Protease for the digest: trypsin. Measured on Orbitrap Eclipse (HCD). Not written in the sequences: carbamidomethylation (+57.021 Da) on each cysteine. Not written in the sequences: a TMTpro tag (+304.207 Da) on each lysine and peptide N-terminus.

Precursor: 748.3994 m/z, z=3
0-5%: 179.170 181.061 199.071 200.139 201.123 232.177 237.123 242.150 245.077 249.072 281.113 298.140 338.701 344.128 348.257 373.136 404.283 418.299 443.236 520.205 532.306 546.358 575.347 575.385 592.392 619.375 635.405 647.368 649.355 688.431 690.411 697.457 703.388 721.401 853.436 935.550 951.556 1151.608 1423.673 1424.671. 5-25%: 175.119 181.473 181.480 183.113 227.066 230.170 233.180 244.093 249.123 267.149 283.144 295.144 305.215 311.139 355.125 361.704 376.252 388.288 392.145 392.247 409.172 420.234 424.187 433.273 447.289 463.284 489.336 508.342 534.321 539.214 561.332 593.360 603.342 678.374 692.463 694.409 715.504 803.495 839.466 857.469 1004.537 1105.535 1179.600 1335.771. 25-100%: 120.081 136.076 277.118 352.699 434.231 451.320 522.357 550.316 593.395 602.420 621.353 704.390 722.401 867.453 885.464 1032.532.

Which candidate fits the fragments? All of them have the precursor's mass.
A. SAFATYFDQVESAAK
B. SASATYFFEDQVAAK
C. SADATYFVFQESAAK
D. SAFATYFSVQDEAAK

It's B: SASATYFFEDQVAAK. How many b and y ions match? 6 for A, 14 for B, 6 for C and 7 for D.

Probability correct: 99%
Assigned peaks: [(120.081, "F immonium"), (136.076, "Y immonium"), (227.066, "int ED-H2O"), (242.150, "int VAA"), (244.093, "int DQ"), (245.077, "int ED"), (249.123, "int FE-CO"), (267.149, "int FF-CO"), (277.118, "int FE"), (283.144, "int YF-CO"), (295.144, "int FF"), (305.215, "whole tag"), (311.139, "int YF"), (355.125, "int EDQ-H2O"), (373.136, "int EDQ"), (392.145, "int FED"), (392.247, "b(1)"), (424.187, "int FFE"), (451.320, "y(1)"), (463.284, "b(2)"), (520.205, "int FEDQ"), (522.357, "y(2)"), (532.306, "b(3)-H2O"), (539.214, "int FFED"), (550.316, "b(3)"), (575.385, "y(3)-H2O"), (593.360, "a(4)"), (593.395, "y(3)"), (603.342, "b(4)-H2O"), (621.353, "b(4)"), (692.463, "y(4)"), (694.409, "a(5)"), (704.390, "b(5)-H2O"), (722.401, "b(5)"), (803.495, "y(5)-NH3"), (857.469, "a(6)"), (867.453, "b(6)-H2O"), (885.464, "b(6)"), (935.550, "y(6)"), (1004.537, "a(7)"), (1032.532, "b(7)"), (1151.608, "a(8)"), (1179.600, "b(8)"), (1423.673, "b(10)"), (1424.671, "b(10)+i")]